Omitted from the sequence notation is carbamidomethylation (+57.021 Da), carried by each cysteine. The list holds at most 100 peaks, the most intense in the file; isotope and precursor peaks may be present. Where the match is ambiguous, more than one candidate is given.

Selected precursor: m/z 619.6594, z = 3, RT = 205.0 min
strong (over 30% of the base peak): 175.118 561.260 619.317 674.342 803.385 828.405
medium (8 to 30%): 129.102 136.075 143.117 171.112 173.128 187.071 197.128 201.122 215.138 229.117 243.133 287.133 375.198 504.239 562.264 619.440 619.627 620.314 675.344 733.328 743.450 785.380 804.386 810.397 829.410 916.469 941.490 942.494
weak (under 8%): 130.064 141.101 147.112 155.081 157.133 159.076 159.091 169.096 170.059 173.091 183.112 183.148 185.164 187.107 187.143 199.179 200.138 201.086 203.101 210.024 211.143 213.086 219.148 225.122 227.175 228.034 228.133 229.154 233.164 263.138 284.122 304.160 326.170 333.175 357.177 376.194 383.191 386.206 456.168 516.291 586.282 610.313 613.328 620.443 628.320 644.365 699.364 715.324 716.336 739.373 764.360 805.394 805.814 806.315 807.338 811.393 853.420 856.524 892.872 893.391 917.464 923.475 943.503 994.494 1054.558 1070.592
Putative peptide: ISAQVEAELIELGEAER [almost certain, 99%]
Chemical formula: C79H133N21O30
Explained intensity: 60%
Backbone bonds with an ion: 11 of 16
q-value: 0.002
Residues whose order the peaks leave open: I1-S2, A3-A7
Interpreted peaks: 143.117: internal LG-CO, 159.076: internal SA, 171.112: internal LG, 173.091: internal EA-CO, 173.128: a2, 175.118: y1, 183.112: b2-H2O, 187.071: internal GE, 199.179: internal LI-CO, 200.138: internal QV-CO, 201.086: internal EA, 201.122: b2, 215.138: internal EL-CO, 225.122: internal EL-H2O, 227.175: internal LI, 228.133: internal QV, 229.117: internal VE, 243.133: internal EL, 287.133: y2-NH3, 304.160: y2, 357.177: internal QVE, 375.198: y3, 383.191: b4-NH3, 504.239: y4, 561.260: y5, 562.264: y5 isotope, 610.313: b6-H2O, 674.342: y6, 675.344: y6 isotope, 699.364: b7, 785.380: y7-H2O, 803.385: y7, 804.386: y7 isotope, 805.394: y7 2nd isotope, 810.397: b8-H2O, 811.393: b8-H2O isotope, 828.405: b8, 829.410: b8 isotope, 916.469: y8, 923.475: b9-H2O, 941.490: b9, 942.494: b9 isotope, 943.503: b9 2nd isotope

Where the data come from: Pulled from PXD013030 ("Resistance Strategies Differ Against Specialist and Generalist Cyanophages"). Protease used: trypsin. Mass spectrometer: Q Exactive. Fragmentation method: HCD.